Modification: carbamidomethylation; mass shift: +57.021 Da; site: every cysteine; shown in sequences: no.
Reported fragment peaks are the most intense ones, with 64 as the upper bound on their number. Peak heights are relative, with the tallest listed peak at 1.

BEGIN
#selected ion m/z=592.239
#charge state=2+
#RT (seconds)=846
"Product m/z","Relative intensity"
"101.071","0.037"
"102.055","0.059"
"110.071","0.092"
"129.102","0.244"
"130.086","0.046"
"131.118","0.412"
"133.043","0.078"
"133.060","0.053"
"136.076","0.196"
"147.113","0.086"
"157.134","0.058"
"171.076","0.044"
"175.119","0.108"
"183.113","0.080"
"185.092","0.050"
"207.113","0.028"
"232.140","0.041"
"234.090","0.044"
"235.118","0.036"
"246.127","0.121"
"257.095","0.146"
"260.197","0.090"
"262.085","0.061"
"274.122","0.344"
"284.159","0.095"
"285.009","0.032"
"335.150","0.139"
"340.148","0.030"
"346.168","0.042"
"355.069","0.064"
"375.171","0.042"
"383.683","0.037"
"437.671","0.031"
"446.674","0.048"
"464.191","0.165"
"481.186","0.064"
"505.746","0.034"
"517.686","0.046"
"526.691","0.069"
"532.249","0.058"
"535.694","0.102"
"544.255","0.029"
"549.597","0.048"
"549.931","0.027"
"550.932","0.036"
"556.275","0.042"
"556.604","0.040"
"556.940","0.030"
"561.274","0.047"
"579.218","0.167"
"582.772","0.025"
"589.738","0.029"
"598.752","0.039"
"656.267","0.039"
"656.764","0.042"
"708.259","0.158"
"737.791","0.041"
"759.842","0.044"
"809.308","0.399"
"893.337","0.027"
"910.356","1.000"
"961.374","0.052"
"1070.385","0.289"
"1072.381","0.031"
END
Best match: ICTTEDECR - very strong, 99%
Molecular formula: C44H74N14O20S2; Monoisotopic mass: 1182.4645 Da; Intensity explained: 54%; Backbone bonds with an ion: 8 of 8; Stretches of unproven order: none
Peak assignments: E immonium at 102.055 | C(cam) immonium at 133.043 | y1 at 175.119 | int(CT-CO) at 234.090 | a2 at 246.127 | int(CT) at 262.085 | b2 at 274.122 | y2 at 335.150 | b3 at 375.171 | y7-H2O 2+ at 446.674 | y3 at 464.191 | y8-H2O 2+ at 526.691 | y8 2+ at 535.694 | y4 at 579.218 | y5 at 708.259 | y6 at 809.308 | y7-NH3 at 893.337 | y7 at 910.356 | y8 at 1070.385

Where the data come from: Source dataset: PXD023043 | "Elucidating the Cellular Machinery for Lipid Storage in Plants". Species: Nicotiana benthamiana. The peptides result from digestion with trypsin. Acquisition was done on Q Exactive.